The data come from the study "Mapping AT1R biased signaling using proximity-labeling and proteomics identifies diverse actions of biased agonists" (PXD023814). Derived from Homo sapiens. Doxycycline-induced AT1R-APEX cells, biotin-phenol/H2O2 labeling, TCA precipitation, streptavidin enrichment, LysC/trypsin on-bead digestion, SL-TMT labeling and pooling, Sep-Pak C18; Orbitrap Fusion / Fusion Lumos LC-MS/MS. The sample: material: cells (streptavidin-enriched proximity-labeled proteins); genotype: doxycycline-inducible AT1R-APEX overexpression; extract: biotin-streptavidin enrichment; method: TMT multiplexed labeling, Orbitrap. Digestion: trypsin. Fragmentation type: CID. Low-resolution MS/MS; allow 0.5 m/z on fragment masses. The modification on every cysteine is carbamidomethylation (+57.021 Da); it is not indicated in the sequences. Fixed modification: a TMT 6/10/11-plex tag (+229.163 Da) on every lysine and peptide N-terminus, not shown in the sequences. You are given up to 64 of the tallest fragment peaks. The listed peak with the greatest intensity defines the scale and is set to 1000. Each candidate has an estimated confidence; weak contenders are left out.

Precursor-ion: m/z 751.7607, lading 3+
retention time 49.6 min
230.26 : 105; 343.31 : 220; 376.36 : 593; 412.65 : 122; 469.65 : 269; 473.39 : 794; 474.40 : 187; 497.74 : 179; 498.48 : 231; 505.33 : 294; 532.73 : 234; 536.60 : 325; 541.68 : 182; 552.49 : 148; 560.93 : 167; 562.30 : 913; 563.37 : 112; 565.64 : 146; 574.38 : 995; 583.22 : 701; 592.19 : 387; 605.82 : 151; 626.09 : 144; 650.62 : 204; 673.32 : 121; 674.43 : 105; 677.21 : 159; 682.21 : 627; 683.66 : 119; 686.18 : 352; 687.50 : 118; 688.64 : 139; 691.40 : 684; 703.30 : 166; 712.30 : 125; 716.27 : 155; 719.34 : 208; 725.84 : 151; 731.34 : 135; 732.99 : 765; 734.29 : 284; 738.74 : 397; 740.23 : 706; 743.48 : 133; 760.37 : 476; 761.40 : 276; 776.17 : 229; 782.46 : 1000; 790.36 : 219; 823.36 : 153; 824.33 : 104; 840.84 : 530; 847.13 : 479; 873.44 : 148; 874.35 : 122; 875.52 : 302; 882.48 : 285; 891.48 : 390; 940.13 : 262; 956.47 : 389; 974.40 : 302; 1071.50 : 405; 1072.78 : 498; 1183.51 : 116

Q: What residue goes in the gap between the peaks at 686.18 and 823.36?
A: gap=137.18; residue=histidine (H); residue mass=137.06

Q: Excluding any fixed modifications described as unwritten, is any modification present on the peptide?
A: Modifications to report: none.

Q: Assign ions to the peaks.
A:
mz,ion
376.36,y1 +K
473.39,y2 +P
574.38,y3 +T
703.30,y4 +E
760.37,y5 +G
873.44,y6 +L
974.40,y7 +T
1071.50,y8 +P
536.60,y8++
716.27,y12++
956.47,y16++
343.31,b1 +I
686.18,b4 +PVF
823.36,b5 +H
497.74,b7++ +NG
541.68,b8++ +S
592.19,b9++ +T
840.84,b14++
474.40,y2 isotope
761.40,y5 isotope
824.33,b5 isotope

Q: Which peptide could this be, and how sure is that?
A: IPVFHNGSTPTLGETPK [firm, 99%]